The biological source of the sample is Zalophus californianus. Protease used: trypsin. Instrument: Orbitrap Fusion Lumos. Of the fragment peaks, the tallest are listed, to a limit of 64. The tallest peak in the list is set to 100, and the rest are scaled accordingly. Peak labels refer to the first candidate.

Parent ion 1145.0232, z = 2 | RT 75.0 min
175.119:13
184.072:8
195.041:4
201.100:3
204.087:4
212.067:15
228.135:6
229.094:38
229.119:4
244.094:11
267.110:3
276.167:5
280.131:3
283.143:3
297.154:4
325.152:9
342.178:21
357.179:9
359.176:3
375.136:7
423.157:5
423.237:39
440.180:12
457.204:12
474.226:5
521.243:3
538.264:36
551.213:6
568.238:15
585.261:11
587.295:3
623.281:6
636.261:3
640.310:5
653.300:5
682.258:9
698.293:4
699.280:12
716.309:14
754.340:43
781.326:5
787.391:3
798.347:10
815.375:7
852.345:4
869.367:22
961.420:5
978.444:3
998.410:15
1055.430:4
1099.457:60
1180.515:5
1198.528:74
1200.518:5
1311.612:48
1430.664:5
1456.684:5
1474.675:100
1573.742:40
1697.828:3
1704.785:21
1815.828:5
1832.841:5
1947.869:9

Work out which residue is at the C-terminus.
Arginine, written R.

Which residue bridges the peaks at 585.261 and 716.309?
For a gap of 131.048, the match is methionine (M), with residue mass 131.040.

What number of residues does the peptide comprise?
Length: 19 residues.

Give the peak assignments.
- 175.119: y1+
- 201.100: a2+
- 212.067: b2-NH3+
- 228.135: int(NL)
- 229.094: b2+
- 229.119: int(LD)
- 244.094: int(DQ)
- 276.167: y2+
- 325.152: b3-NH3+
- 342.178: b3+
- 357.179: int(LDQ)
- 359.176: int(QMV)
- 375.136: int(DQM)
- 423.237: y3+
- 440.180: b4-NH3+
- 457.204: b4+
- 538.264: y4+
- 568.238: b5-NH3+
- 585.261: b5+
- 636.261: y5-NH3+
- 698.293: b6-H2O+
- 699.280: b6-NH3+
- 716.309: b6+
- 754.340: y6+
- 798.347: b7-NH3+
- 815.375: b7+
- 852.345: y7-NH3+
- 869.367: y7+
- 961.420: b8-NH3+
- 978.444: b8+
- 998.410: y8+
- 1099.457: y9+
- 1180.515: y10-H2O+
- 1198.528: y10+
- 1311.612: y11+
- 1474.675: y12+
- 1573.742: y13+
- 1704.785: y14+
- 1815.828: y15-NH3+
- 1832.841: y15+
- 1947.869: y16+

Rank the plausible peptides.
- NNLDQMVYIVTEDTDDFTR (very strong, 99%)

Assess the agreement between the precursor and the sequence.
With a calculated m/z of 1145.0206, the error comes to +2.3 ppm.

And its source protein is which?
Phospholipid scramblase (PLSCR4, A0A6J2CFQ8), residues 147 to 165.

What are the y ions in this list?
y1, y2, y3, y4, y6, y7, y8, y9, y10, y11, y12, y13, y14, y15 and y16.